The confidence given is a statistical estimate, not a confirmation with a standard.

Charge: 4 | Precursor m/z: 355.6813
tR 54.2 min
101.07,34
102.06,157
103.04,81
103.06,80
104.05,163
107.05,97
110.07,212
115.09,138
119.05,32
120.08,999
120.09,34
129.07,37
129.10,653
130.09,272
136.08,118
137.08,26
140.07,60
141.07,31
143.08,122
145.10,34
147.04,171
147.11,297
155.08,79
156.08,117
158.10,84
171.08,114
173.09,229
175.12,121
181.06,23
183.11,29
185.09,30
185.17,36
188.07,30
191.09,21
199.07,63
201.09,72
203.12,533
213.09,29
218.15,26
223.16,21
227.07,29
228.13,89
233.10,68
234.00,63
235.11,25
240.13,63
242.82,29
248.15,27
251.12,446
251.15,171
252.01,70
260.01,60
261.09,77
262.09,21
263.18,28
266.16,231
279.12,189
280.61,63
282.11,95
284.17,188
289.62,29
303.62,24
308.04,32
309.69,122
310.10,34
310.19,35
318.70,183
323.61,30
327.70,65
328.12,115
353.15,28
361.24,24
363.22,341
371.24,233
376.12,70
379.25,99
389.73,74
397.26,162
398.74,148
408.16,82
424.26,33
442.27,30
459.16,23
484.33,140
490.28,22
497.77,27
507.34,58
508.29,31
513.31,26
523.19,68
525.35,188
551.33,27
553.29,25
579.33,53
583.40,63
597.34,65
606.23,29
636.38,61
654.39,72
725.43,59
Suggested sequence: FMEDTAAEKLHK, near certain
Modifications: none
Formula: C62H98N16O20S
Calculated mass: 1418.6864 Da
Precursor error: +6.8 ppm
Backbone bonds with an ion: 10 of 11
Source protein: Aminoacylase-1 (ACY1, Q03154)
Taxon: Homo sapiens
Neutral mass: 1418.696 Da
Residues the ladder does not order: F1-M2
Annotation:
147.11,y1
284.17,y2
397.26,y3
525.35,y4
263.18,y4^2
654.39,y5
327.70,y5^2
725.43,y6
363.22,y6^2
398.74,y7^2
266.16,y7^3
279.12,b2
408.16,b3
523.19,b4
129.10,y1-H2O
130.09,y1-NH3
379.25,y3-H2O
507.34,y4-H2O
636.38,y5-H2O
318.70,y5-H2O^2
389.73,y7-H2O^2
497.77,y9-H2O^2
606.23,b5-H2O
251.12,a2
115.09,internal AA-CO
143.08,internal AA
145.10,internal TA-CO
155.08,internal TA-H2O
173.09,internal TA
201.09,internal AE
223.16,internal LH-CO
233.10,internal ME-CO
251.15,internal LH
261.09,internal ME
376.12,internal MED
442.27,internal AEKL
508.29,internal EKLH
102.06,immonium E
104.05,immonium M
110.07,immonium H
120.08,immonium F

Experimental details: Sample source (organism): Homo sapiens. Conditions of this sample: method: Q Exactive, LC-MS/MS. Proteolysis was carried out with trypsin. The technique used to fragment the peptides was HCD.